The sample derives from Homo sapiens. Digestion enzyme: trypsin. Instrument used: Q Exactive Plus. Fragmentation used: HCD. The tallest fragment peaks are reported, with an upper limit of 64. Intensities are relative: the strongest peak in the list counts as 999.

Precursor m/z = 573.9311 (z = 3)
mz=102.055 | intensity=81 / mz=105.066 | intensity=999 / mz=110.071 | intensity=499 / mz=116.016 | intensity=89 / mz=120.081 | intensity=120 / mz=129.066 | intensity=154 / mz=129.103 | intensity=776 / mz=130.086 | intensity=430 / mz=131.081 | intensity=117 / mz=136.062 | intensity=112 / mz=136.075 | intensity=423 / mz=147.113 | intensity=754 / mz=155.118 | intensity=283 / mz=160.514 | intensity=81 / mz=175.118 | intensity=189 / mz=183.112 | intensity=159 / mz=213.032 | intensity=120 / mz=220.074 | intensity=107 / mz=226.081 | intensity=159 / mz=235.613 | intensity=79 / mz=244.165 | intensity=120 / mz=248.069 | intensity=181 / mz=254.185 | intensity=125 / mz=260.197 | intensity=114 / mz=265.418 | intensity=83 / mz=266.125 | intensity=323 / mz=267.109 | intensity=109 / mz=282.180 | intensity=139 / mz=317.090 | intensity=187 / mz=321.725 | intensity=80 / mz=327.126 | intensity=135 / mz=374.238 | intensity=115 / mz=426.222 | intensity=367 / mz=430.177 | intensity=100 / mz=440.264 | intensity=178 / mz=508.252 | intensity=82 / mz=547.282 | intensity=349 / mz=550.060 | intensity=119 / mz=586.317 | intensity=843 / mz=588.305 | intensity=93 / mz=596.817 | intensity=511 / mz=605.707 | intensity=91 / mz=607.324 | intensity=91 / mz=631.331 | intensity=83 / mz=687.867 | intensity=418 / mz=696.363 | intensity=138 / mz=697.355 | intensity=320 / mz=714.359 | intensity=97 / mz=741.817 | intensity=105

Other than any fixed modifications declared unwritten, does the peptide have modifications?
Yes, it bears carbamidomethylation on C2 and phosphorylation on S3.

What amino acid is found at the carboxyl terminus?
Lysine, symbol K.

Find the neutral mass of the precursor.
1718.771 Da, the result of (m/z minus 1.00728) times 3.

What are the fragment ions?
147.113 -> y1 +K; 260.197 -> y2 +I; 374.238 -> y3 +N; 586.317 -> y5 +PD; 426.222 -> y7++ +HQ; 547.282 -> y9++ +LE; 596.817 -> y10++ +V; 248.069 -> b2 +SC[Carbamidomethyl]; 129.103 -> y1-H2O; 130.086 -> y1-NH3; 696.363 -> y6-H2O; 697.355 -> y6-NH3; 588.305 -> y10-NH3++; 687.867 -> y12-H3PO4++; 317.090 -> b3-H3PO4; 430.177 -> b4-H3PO4; 220.074 -> a2; 266.125 -> int(HQ); 267.109 -> int(EH); 327.126 -> int(PDN); 508.252 -> int(LEHQ); 102.055 -> immonium E; 110.071 -> immonium H

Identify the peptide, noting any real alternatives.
{"SC[Carbamidomethyl]S[Phospho]LVLEHQPDNIK": "98%"}

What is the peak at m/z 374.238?
m/z 374.238 represents y3, namely the last 3 residues (NIK), charge 1+.